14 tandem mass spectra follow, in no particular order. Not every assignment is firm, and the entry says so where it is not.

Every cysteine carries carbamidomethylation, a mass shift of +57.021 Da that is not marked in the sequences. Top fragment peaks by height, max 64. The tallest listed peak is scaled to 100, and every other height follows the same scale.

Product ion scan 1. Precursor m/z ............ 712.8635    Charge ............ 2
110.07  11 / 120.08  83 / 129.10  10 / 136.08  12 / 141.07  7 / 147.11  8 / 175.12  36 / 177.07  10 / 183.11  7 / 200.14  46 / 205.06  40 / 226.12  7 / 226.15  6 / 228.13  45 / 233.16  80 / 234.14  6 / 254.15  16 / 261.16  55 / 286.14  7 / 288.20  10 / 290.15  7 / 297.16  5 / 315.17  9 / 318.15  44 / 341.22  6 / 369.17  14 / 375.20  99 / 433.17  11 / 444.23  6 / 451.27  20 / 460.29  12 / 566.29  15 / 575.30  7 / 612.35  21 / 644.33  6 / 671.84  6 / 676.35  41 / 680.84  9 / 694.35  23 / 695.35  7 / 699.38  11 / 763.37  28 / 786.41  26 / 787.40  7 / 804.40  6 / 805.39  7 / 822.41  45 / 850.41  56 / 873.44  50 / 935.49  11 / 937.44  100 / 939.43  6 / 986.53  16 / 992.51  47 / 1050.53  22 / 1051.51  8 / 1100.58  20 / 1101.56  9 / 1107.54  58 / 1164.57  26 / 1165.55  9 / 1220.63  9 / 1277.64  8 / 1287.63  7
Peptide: FLNLSSSPSM[Oxidation]AVR
Estimated probability: 0.99
Other possibilities: none
Labelled peaks: Imm-F 120.08, y1 175.12, internal LN-CO 200.14, internal LN 228.13, a2 233.16, b2 261.16, internal NLS-H2O 297.16, internal NLS 315.17, internal M[Oxidation]AV 318.15, internal LNL 341.22, b3 375.20, y6-CH4SO 612.35, y6 676.35, y7-CH4SO 699.38, y7 763.37, y8-CH4SO 786.41, y8-CH4SO iso1 787.40, y8 850.41, y9-CH4SO 873.44, y9 937.44, y10-CH4SO 986.53, y10 1050.53, y11-CH4SO 1100.58, y11-CH4SO iso1 1101.56, y11 1164.57, y11 iso1 1165.55, y12 1277.64

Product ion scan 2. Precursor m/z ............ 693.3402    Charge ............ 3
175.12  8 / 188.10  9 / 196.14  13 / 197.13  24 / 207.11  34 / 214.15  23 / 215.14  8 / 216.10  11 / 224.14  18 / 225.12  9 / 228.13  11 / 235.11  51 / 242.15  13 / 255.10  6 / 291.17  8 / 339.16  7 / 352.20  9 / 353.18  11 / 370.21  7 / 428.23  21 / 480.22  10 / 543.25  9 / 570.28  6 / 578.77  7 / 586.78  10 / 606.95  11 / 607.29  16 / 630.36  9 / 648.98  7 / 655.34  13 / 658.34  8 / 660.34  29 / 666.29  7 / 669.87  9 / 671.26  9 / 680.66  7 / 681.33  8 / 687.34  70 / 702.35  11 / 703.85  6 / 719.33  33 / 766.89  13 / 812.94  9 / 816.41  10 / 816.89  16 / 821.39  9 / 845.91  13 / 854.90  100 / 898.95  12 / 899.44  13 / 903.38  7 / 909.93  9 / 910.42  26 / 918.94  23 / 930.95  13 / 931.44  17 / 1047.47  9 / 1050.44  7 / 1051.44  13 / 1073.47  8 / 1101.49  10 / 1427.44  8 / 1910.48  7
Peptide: no reliable match

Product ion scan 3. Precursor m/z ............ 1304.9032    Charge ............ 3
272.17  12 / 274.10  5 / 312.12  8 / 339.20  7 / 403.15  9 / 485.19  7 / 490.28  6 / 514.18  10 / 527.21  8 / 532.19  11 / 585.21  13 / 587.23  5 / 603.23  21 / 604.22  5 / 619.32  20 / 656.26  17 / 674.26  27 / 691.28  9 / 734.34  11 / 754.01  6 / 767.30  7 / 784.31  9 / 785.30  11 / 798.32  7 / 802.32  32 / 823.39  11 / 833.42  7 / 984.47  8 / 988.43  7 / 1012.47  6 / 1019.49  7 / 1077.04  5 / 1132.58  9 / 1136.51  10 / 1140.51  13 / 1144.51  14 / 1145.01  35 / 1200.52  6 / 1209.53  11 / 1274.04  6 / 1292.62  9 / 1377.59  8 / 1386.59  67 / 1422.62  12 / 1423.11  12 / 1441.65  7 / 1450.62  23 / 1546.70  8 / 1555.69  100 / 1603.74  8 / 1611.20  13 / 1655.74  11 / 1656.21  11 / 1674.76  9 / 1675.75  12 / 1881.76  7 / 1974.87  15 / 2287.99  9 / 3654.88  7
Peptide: SGEEEAAQPLGAPEEEPTDGQDASSHCLWVDEFAPR at M+1
Estimated probability: 0.99
Other possibilities: none
Labelled peaks: y2 272.17, b3 274.10, internal QPL 339.20, b4 403.15, internal PEEE 485.19, y4 490.28, b5-H2O 514.18, b5 532.19, b6-H2O 585.21, b6 603.23, b6 iso1 604.22, y5 619.32, b7-H2O 656.26, b7 674.26, y6 734.34, b8-H2O 784.31, b8-NH3 785.30, b8 802.32, y7 833.42, a10 984.47, b10 1012.47, y8 1019.49, y9 1132.58, b12 1140.51, y20++ 1144.51, y20++ iso1 1145.01, y21-NH3++ 1200.52, y10 1292.62, y24-H2O++ 1377.59, y24++ 1386.59, y26++ 1450.62, y28-H2O++ 1546.70, y28++ 1555.69, y13 1603.74, y29-NH3++ 1611.20, y14 1674.76, y14 iso1 1675.75, y17 1974.87, y20 2287.99

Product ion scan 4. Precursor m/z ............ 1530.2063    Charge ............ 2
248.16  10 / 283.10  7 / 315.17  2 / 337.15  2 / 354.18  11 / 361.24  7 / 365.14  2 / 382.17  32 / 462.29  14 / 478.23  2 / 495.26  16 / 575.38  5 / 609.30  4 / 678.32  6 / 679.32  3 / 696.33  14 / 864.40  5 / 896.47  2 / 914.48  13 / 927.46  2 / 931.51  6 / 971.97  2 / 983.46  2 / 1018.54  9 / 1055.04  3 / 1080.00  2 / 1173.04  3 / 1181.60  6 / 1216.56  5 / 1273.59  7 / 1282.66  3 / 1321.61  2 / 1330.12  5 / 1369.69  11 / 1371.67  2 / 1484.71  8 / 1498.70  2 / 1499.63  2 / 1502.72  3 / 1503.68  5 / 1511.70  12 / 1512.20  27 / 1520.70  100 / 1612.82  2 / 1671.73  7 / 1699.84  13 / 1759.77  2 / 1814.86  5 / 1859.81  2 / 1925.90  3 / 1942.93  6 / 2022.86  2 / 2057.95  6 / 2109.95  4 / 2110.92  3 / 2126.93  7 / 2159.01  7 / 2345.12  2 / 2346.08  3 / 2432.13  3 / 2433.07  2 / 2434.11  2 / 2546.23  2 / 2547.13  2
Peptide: unassigned

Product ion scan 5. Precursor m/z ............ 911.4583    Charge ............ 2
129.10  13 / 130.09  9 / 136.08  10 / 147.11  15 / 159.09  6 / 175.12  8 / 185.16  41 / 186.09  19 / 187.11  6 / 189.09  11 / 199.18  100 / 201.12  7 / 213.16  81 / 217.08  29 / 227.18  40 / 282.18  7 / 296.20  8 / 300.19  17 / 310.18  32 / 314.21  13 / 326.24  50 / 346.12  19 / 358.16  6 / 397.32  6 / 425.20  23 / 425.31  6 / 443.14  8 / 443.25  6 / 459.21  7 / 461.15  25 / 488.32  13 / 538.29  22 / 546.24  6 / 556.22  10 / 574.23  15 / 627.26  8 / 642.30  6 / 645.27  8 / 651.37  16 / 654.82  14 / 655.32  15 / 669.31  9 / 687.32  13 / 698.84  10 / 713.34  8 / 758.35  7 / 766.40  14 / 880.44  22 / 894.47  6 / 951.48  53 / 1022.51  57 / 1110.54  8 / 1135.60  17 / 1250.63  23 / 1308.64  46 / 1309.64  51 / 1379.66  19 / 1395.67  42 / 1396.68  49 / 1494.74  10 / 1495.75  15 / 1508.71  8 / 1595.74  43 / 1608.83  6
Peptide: unknown

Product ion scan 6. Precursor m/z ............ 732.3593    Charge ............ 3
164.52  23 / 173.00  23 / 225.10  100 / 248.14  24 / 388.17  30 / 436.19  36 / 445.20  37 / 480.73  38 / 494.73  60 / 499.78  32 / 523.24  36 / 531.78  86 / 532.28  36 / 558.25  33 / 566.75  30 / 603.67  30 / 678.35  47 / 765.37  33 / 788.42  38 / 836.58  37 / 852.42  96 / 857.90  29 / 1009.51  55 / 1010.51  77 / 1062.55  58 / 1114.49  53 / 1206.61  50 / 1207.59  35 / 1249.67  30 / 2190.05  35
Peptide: unknown

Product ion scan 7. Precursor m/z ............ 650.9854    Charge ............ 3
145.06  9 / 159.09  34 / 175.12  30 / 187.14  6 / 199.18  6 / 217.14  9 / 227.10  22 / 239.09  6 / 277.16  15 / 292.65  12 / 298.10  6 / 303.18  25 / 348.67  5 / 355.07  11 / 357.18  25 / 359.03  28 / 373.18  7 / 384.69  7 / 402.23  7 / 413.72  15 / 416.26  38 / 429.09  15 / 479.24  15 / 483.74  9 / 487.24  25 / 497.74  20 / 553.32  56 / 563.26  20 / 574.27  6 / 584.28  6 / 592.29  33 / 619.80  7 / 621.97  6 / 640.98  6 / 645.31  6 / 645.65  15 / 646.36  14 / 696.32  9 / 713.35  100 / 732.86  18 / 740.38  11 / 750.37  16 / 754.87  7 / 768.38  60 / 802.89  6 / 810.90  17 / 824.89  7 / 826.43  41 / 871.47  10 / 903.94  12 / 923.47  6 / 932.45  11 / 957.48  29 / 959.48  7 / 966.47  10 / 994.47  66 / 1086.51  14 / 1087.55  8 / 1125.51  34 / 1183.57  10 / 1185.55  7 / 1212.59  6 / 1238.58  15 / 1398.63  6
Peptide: SGWRPPSPEMLCHLQR
Estimated probability: 0.99
Other possibilities: none
Labelled peaks: b2 145.06, Imm-W 159.09, y1 175.12, internal PE 227.10, y4++ 277.16, b5++ 292.65, internal CH 298.10, y2 303.18, y5-NH3++ 348.67, y5++ 357.18, b7++ 384.69, y6++ 413.72, y3 416.26, y7++ 479.24, b4 487.24, b9++ 497.74, y4 553.32, b10++ 563.26, y9++ 592.29, b11++ 619.80, y15+++ 621.97, parent-NH3+++ 645.31, y5-NH3 696.32, y5 713.35, y12++ 732.86, a7 740.38, b7-H2O 750.37, b7 768.38, y13++ 810.90, b14++ 824.89, y6 826.43, y14++ 903.94, y15++ 932.45, y7 957.48, a9 966.47, b9 994.47, y8 1086.51, b10 1125.51, y9 1183.57, b12 1398.63

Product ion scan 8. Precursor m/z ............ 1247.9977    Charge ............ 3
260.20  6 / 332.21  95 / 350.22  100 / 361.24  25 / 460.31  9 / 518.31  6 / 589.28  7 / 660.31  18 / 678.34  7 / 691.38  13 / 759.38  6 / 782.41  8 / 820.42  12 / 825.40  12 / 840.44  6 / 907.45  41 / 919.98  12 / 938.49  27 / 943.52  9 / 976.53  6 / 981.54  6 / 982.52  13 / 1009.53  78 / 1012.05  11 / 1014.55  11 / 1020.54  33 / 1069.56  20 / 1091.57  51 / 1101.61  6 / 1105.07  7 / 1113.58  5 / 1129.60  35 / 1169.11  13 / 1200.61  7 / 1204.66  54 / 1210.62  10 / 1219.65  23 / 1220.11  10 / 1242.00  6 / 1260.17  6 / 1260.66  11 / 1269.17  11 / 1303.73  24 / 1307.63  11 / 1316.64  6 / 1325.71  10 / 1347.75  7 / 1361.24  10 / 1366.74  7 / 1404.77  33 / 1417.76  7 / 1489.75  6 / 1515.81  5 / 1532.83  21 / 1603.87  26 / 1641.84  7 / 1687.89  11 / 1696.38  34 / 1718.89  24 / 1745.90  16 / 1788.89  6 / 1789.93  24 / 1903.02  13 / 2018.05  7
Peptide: HIVPACFLAPLKQTFDLADAQTVLALSECAVTLK at M+1
Estimated probability: 0.99
Other possibilities: none
Labelled peaks: y2 260.20, b3-H2O 332.21, b3 350.22, y3 361.24, y4 460.31, b5 518.31, internal PACFL 589.28, internal PACFLA 660.31, b6 678.34, y6 691.38, y7 820.42, b7 825.40, y8 907.45, b16++ 919.98, b8 938.49, b17++ 976.53, a9 981.54, b9 1009.53, b18++ 1012.05, y9 1020.54, b19++ 1069.56, y10 1091.57, b20++ 1105.07, b21++ 1169.11, y11 1204.66, b22-H2O++ 1210.62, b11 1219.65, parent-NH3+++ 1242.00, b23-H2O++ 1260.17, b23-NH3++ 1260.66, b23++ 1269.17, y12 1303.73, b24++ 1325.71, b12 1347.75, y25++ 1366.74, y13 1404.77, b26++ 1417.76, y14-NH3 1515.81, y14 1532.83, y15 1603.87, y31++ 1696.38, y16 1718.89, y32++ 1745.90, y17 1789.93, y18 1903.02, y19 2018.05

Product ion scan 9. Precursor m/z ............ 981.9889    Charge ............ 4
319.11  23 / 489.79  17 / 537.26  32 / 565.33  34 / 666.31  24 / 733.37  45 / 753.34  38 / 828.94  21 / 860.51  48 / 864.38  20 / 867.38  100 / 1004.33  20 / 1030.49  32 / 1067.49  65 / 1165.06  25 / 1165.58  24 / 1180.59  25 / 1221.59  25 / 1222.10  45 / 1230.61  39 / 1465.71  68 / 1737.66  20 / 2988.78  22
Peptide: unidentified

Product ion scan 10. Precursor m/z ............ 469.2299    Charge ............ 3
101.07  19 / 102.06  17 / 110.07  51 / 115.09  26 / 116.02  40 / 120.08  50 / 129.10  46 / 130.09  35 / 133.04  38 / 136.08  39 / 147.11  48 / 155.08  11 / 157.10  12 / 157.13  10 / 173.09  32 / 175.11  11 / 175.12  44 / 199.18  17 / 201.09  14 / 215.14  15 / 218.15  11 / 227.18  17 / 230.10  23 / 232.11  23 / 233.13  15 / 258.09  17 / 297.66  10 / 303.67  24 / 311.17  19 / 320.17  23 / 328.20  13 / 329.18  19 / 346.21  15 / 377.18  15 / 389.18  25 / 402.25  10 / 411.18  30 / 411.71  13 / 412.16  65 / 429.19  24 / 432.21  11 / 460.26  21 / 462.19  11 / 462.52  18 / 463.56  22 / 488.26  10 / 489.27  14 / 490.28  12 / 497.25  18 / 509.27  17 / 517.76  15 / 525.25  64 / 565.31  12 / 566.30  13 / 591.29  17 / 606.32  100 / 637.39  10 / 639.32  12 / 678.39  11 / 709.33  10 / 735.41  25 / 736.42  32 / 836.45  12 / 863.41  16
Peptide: QYHIPCPYQAK at M+1
Estimated probability: 0.99
Other possibilities: none
Labelled peaks: a1 101.07, Imm-H 110.07, y1-H2O 129.10, y1-NH3 130.09, Imm-C(cam) 133.04, Imm-Y 136.08, y1 147.11, y2 218.15, internal PC-CO 230.10, internal PC 258.09, y5++ 303.67, b5++ 320.17, y3-H2O 328.20, y3-NH3 329.18, y3 346.21, internal PYQ 389.18, b3-H2O 411.18, b3-NH3 412.16, b3 429.19, y7++ 432.21, y4 509.27, b4-NH3 525.25, y5 606.32, b5 639.32, y7 863.41

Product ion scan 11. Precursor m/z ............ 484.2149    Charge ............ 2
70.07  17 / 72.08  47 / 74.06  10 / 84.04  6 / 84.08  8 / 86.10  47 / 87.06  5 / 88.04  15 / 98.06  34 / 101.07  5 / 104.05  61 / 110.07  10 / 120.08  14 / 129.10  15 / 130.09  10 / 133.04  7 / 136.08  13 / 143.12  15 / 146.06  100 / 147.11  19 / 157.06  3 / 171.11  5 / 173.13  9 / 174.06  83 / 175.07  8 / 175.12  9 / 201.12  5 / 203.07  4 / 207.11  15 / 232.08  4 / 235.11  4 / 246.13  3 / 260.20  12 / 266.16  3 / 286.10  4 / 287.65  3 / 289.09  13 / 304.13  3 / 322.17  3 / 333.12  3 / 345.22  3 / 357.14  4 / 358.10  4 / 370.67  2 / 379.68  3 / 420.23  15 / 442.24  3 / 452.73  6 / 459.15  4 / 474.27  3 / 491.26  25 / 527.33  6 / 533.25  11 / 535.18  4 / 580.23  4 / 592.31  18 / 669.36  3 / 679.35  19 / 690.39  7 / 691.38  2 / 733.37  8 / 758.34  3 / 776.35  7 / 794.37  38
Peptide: [Acetyl]-MDSTACLK
Estimated probability: 0.99
Other possibilities: none
Labelled peaks: Imm-T 74.06, Imm-K-NH3 84.08, Imm-L/I 86.10, Imm-D 88.04, Imm-M 104.05, y1-H2O 129.10, y1-NH3 130.09, Imm-C(cam) 133.04, a1 146.06, y1 147.11, b1 174.06, internal DS-CO 175.07, internal DS 203.07, internal AC 232.08, y2 260.20, y5-H2O++ 287.65, b2 289.09, internal TAC 333.12, b3-H2O 358.10, y3 420.23, b4-H2O 459.15, y4 491.26, y5 592.31, y6 679.35, y7-H2O 776.35, y7 794.37

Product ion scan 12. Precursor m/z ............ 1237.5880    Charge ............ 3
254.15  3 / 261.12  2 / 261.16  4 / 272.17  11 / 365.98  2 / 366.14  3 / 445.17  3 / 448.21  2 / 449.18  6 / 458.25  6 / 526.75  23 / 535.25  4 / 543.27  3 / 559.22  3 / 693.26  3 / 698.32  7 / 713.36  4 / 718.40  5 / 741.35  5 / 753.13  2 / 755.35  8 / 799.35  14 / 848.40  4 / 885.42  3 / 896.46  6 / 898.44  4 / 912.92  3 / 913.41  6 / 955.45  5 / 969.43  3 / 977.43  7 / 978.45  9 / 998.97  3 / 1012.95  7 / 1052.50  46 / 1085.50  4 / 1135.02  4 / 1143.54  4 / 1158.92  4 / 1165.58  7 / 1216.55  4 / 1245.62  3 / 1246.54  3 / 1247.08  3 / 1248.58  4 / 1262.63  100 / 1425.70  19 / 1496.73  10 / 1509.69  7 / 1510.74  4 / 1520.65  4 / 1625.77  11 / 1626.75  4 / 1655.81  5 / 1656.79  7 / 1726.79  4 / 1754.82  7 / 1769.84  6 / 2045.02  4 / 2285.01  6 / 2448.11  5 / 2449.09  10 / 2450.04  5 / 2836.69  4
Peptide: LFPGFRPAVEACYFNWEEAYPLPGVTYSGTDR at M+1
Estimated probability: 0.99
Other possibilities: none
Labelled peaks: internal PGV 254.15, internal YP 261.12, b2 261.16, internal WEE 445.17, y4 448.21, internal PGFR 458.25, y10++ 526.75, y5 535.25, internal NWEE 559.22, y13++ 713.36, b6 718.40, y7 799.35, b15++ 885.42, y9 955.45, b16++ 978.45, y10 1052.50, y11 1165.58, y12-NH3 1245.62, y12 1262.63, y13 1425.70, y14 1496.73, y15 1625.77, y15 iso1 1626.75, b14 1655.81, b14 iso1 1656.79, y16 1754.82, b15 1769.84, b19 2285.01, b20 2448.11, b20 iso1 2449.09

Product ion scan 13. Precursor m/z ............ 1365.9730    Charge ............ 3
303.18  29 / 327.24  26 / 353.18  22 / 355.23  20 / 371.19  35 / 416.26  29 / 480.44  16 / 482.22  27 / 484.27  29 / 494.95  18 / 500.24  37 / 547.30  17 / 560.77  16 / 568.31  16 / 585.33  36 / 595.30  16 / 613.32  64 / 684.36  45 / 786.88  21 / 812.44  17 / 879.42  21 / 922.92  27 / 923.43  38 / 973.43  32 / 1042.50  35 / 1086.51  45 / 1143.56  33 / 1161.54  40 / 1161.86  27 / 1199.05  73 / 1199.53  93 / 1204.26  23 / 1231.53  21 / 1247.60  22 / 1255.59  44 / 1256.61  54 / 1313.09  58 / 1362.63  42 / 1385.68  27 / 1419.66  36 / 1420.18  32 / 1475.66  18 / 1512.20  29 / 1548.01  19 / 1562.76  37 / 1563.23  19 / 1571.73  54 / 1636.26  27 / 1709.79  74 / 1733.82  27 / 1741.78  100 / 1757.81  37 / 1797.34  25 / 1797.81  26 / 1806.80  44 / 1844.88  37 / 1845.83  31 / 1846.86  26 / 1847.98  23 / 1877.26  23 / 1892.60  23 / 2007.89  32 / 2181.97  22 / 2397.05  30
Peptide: LGALEEPDM[Oxidation]TGQLVDLPEYYSWGEELTETQHMIQR at M+1
Estimated probability: 0.95
Other possibilities: LGALEEPDM[Oxidation]TGQ[Deamidated]LVDLPEYYSWGEELTETQHMIQR (prob. 0.05)
A deamidated peptide is hard to tell from a heavier isotope of the unmodified one.
Labelled peaks for the first candidate: y2 303.18, a4 327.24, b4 355.23, internal GALE 371.19, y3 416.26, b5 484.27, y4 547.30, a6 585.33, b6-H2O 595.30, b6 613.32, y5 684.36, y6 812.44, y14++ 879.42, y15++ 922.92, y15++ iso1 923.43, y8 1042.50, y9 1143.56, y19++ 1199.05, y19++ iso1 1199.53, y20++ 1255.59, y10 1256.61, y21++ 1313.09, y22++ 1362.63, y11 1385.68, y13 1571.73, y29-CH4SO++ 1709.79, y29++ 1741.78, y14 1757.81, y30-H2O++ 1797.34, y30-NH3++ 1797.81, y15 1844.88, y16 2007.89, y19 2397.05

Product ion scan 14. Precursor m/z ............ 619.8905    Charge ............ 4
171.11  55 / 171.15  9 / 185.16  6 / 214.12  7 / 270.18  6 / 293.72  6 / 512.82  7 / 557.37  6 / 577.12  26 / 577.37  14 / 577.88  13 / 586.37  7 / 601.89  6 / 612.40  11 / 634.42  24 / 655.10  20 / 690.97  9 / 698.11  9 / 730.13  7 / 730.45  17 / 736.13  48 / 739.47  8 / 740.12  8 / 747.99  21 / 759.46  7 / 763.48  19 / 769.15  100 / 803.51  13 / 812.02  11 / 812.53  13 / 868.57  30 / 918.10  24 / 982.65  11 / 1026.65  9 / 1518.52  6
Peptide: no confident match

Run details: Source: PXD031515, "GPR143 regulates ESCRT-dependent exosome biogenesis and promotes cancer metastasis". The specimen is from Homo sapiens. The study asks how the atypical GPCR GPR143 controls ESCRT-dependent exosome biogenesis and exosome cargo in cancer cells. Proteins from either purified exosomes or GPR143-FLAG immunoprecipitates were separated by SDS gel, sliced and analysed by LC-MS/MS. The runs appear to compare GPR143-overexpressing samples (O) with vector controls (V), two samples each cut into nine gel slices. The spectra were recorded on Q Exactive.